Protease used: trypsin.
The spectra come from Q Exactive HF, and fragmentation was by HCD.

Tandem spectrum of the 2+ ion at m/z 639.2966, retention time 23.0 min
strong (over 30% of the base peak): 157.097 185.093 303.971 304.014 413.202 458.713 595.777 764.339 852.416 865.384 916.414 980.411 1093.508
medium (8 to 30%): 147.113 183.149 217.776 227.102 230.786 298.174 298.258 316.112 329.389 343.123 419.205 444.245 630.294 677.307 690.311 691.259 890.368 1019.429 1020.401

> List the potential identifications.
- SPLDTSAENSEK (0.99)

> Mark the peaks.
y1 147.113; a2 157.097; b2 185.093; b3 298.174; b4 413.202; y11²⁺ 595.777; precursor-H2O²⁺ 630.294; y6 677.307; y7 764.339; y8 865.384; y9 980.411

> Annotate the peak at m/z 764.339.
Peak m/z 764.339 -> y7: the last 7 residues (SAENSEK), charge 1+.

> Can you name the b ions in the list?
b2, b3 and b4.